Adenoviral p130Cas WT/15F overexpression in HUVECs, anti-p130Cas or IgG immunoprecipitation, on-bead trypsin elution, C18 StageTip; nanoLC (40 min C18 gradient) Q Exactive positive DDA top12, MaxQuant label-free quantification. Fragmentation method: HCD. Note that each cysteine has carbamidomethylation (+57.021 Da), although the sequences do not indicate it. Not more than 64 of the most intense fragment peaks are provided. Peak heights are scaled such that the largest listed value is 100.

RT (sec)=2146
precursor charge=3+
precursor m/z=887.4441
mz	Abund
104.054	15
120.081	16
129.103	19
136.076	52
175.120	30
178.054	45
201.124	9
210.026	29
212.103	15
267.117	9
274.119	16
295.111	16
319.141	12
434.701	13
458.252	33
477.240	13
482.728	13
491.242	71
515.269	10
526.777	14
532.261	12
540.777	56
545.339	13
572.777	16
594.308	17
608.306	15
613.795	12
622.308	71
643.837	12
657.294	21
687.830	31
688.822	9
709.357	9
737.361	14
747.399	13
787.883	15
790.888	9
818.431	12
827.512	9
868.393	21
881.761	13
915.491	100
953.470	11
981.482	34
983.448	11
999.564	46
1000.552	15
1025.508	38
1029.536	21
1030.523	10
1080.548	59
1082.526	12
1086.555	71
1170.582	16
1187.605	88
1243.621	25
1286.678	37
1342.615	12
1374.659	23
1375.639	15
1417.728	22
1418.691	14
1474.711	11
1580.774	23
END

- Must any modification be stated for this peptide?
  No, none to report.

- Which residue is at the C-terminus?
  R, arginine.

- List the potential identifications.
  GDREQAPNLVYMVTGNPASDEIKR
Match probability: 0.99

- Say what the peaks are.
  * 104.054 = M immonium
* 136.076 = Y immonium
* 175.120 = y1
* 201.124 = internal VT
* 212.103 = internal PN
* 267.117 = internal YM-CO
* 295.111 = internal YM
* 434.701 = b8^2+
* 458.252 = y8^2+
* 482.728 = b9-NH3^2+
* 491.242 = b9^2+
* 515.269 = y9^2+
* 532.261 = b10-NH3^2+
* 540.777 = b10^2+
* 545.339 = y4
* 594.308 = y11^2+
* 613.795 = b11-NH3^2+
* 622.308 = b11^2+
* 643.837 = y12^2+
* 657.294 = b6
* 687.830 = b12^2+
* 709.357 = y13^2+
* 737.361 = b13^2+
* 747.399 = y6
* 787.883 = b14^2+
* 790.888 = y14^2+
* 818.431 = y7
* 868.393 = b8
* 881.761 = parent-NH3^3+
* 915.491 = y8
* 981.482 = b9
* 1029.536 = y9
* 1080.548 = b10
* 1086.555 = y10
* 1170.582 = y11-NH3
* 1187.605 = y11
* 1243.621 = b11
* 1286.678 = y12
* 1374.659 = b12
* 1417.728 = y13
* 1580.774 = y14

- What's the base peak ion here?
  At m/z 915.491: y8, corresponding to the last 8 residues (PASDEIKR), charge 1+.

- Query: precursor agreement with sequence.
  The theoretical m/z is 887.4414, which gives an error of +3.0 ppm.

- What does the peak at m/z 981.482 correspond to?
  That's b9 at m/z 981.482, in other words the first 9 residues (GDREQAPNL), charge 1+.

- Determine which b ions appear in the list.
  b6, b8, b9, b10, b11, b12, b13 and b14.